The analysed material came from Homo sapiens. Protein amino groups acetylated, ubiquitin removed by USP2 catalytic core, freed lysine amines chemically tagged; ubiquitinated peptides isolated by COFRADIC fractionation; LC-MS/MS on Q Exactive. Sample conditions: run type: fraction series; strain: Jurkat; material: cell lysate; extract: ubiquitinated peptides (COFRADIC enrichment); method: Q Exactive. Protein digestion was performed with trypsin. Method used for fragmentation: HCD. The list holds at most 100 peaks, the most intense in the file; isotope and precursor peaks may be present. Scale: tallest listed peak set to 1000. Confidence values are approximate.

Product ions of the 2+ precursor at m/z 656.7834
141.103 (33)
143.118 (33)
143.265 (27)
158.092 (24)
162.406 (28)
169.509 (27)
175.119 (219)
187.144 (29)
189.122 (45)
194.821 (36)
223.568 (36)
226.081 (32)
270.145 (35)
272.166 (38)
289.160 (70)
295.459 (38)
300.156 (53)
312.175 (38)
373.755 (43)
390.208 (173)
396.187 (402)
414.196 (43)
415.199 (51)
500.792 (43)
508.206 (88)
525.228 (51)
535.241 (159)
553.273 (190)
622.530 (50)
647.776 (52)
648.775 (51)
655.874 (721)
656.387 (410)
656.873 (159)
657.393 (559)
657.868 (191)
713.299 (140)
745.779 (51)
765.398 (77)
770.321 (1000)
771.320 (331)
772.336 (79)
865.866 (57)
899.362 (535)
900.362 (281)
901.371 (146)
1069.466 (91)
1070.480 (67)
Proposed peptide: ENK[Acetyl]EGC[Carbamidomethyl]YTNR
Match confidence: 75%
Could also be: [Acetyl]-ENKEGC[Carbamidomethyl]YTNR (20%)
Too few site-determining ions to place the modification firmly.
Protein match: GTPase IMAP family member 4 (GIMAP4, Q9NUV9); Species: Homo sapiens
Peak assignments (top candidate): y6 at 770.321, y7 at 899.362, b3-H2O at 396.187, y6 13C at 771.320, y7 13C at 900.362, y1 at 175.119, y4 at 553.273, y3 at 390.208, y8 2+ at 535.241, y7 13C2 at 901.371, y5 at 713.299, y8 at 1069.466, y2 at 289.160, int K[Acetyl]E at 300.156, p-H2O 2+ at 647.776, b4-H2O at 525.228, b3 at 414.196, K(ac) immonium at 143.118, b2-H2O at 226.081, y1-NH3 at 158.092